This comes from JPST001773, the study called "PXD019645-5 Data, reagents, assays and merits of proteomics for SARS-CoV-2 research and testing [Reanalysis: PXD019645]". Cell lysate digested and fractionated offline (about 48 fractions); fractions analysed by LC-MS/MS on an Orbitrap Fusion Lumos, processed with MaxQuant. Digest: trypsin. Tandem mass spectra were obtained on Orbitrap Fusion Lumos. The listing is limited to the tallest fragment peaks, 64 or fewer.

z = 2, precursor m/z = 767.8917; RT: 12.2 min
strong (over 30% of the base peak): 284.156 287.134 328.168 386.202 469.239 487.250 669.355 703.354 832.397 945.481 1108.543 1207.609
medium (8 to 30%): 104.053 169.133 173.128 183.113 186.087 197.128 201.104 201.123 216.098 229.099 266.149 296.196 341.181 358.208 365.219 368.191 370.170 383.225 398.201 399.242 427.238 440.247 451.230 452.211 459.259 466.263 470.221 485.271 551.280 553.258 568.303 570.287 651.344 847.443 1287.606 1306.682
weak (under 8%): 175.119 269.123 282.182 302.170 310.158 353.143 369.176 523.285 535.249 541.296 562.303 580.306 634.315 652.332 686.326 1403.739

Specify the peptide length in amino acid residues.
13 amino acid residues.

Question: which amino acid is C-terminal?
Arginine, written R.

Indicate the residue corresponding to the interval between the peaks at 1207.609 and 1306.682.
The two peaks differ by 99.073; this matches valine (V), residue mass 99.068.

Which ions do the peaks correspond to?
  1108.543 y9
  703.354 y6
  328.168 b3
  1207.609 y10
  945.481 y8
  832.397 y7
  1306.682 y11
  296.196 int PVV
  197.128 int PV
  169.133 int PV-CO
  201.123 int VT
  459.259 int PVVY
  427.238 b4
  229.099 b2
  358.208 y3-NH3
  201.104 a2
  399.242 a4
  104.053 immonium M
  173.128 int VT-CO
  183.113 int VT-H2O
  175.119 y1
  310.158 b3-H2O
  686.326 y6-NH3
  1403.739 y12

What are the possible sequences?
MPVVYLEPC(+57.02)AVTR
How sure: 0.99

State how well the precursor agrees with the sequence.
Computed m/z 767.8915, giving +0.3 ppm error.

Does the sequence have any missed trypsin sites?
No missed cleavages.

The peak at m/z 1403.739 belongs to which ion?
It is y12 at m/z 1403.739: the last 12 residues (PVVYLEPCAVTR), charge 1+.